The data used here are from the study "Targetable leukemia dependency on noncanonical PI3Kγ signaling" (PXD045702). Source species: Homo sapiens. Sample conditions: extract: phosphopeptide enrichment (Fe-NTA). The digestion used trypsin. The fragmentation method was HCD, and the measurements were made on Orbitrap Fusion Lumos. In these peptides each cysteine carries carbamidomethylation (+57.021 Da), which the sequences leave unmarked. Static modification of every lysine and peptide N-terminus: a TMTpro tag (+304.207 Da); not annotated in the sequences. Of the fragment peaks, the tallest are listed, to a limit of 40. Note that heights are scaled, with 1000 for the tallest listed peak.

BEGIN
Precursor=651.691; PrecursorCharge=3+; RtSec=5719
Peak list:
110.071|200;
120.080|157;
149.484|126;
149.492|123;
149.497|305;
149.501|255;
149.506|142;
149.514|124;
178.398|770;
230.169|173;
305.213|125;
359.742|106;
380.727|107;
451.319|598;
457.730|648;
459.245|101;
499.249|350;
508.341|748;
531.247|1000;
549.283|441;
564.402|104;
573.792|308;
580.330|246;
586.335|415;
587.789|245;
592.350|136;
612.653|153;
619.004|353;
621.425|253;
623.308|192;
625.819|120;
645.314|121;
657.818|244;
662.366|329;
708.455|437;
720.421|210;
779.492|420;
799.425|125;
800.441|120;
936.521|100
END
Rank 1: EDLHDM[Oxidation]LASLGK
Conf.: 99%
Molecular formula: C72[13C]14H143N17[15N]4O27S
Calculated mass: 1952.0534 Da
Matched intensity: 53%
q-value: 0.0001
Measured neutral mass: 1952.051 Da
Order not fixed by the main ion series: E1-D2
Assigned peaks:
531.25,b6^2+
508.34,y2
457.73,b5^2+
451.32,y1
549.28,b2
708.46,y4
779.49,y5
662.37,b3
621.43,y3
587.79,b7^2+
657.82,b9-18^2+
110.07,immonium H
623.31,b8^2+
305.21,whole tag
799.43,b4